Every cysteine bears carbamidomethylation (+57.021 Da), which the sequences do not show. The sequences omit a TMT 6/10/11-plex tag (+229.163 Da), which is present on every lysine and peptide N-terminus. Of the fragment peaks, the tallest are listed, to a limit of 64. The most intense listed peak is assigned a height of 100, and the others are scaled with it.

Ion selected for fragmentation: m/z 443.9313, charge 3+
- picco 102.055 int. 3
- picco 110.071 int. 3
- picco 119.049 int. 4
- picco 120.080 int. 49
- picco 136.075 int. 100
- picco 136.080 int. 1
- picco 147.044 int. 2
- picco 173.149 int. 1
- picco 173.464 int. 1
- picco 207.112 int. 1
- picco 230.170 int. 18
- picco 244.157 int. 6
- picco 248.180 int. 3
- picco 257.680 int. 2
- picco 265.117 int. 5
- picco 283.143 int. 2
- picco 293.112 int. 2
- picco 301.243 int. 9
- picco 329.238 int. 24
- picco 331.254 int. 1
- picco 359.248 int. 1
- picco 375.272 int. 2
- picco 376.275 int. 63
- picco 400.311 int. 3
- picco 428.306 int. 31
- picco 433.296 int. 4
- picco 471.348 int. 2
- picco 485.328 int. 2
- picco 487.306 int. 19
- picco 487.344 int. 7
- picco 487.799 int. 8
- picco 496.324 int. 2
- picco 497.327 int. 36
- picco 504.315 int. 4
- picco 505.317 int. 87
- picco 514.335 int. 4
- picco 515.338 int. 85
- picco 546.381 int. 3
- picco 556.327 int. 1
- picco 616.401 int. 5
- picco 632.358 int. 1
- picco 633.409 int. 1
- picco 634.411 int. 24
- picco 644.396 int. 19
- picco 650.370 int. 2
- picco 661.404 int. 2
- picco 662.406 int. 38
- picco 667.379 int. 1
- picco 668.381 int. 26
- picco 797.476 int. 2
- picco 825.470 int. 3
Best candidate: VVSFYEK
Certainty: probable
Other candidates: none close
Modified residues: only the fixed ones
Error: -1.9 ppm
Bond coverage: 6 of 6
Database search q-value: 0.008
Protein match: ATP synthase f chain-like protein (CTHT_0039330, G0S3Y6)
Position in protein: 35-41
Species: Chaetomium thermophilum
Interpreted peaks: [(102.055, "Imm-E"), (120.080, "Imm-F"), (136.075, "Imm-Y"), (230.170, "intact tag"), (244.157, "y2-H2O^2"), (265.117, "internal-YE-CO"), (293.112, "internal-YE"), (301.243, "a1"), (329.238, "b1"), (359.248, "y1-NH3"), (376.275, "y1"), (400.311, "a2"), (428.306, "b2"), (487.306, "y2-H2O"), (487.344, "a3"), (497.327, "b3-H2O"), (505.317, "y2"), (515.338, "b3"), (634.411, "a4"), (644.396, "b4-H2O"), (650.370, "y3-H2O"), (662.406, "b4"), (668.381, "y3"), (797.476, "a5"), (825.470, "b5")]

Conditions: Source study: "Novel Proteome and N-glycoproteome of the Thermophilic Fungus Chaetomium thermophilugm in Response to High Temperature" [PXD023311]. Sample: Thermochaetoides thermophila. The sample: strain: CGMCC 3.17990; material: mycelium; medium: CCM medium; time: 3 days growth; temperature: 30, 50 and 55 °C mixed in one TMT set; fraction: 13. Protease for the digest: trypsin. Setup: Q Exactive Plus, HCD.